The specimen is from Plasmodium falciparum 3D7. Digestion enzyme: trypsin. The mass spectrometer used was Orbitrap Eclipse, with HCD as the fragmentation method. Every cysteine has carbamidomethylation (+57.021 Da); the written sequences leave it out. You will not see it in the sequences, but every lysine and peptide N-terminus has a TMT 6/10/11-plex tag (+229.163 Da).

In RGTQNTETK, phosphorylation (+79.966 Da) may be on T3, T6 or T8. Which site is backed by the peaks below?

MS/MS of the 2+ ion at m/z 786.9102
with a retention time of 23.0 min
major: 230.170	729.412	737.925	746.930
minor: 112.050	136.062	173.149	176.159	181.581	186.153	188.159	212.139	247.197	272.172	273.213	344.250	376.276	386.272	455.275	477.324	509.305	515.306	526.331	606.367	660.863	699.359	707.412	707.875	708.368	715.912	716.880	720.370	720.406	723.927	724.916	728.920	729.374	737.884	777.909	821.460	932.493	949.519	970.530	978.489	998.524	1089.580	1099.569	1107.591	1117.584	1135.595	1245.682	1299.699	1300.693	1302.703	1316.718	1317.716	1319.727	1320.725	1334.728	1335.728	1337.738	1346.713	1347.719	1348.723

The assignment to T3 agrees with y4 at 707.412, y5 at 821.460 and y6 at 949.519, while the assignment to T6 does not. On the basis of y2 at 477.324, y4 at 707.412 and y6 at 949.519, the site that fits is T3, not T8. RGT[Phospho]QNTETK, modified at T3.

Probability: 99%
Ion assignments: whole tag = 230.170, y1 = 376.276, b1 = 386.272, y2 = 477.324, b3-H3PO4 = 526.331, y3 = 606.367, y4 = 707.412, parent-H3PO4 2+ = 737.925, parent-H2O 2+ = 777.909, y5 = 821.460, y6-NH3 = 932.493, y6 = 949.519, b7-H3PO4 = 998.524, y8-H3PO4 = 1089.580, b8-H3PO4 = 1099.569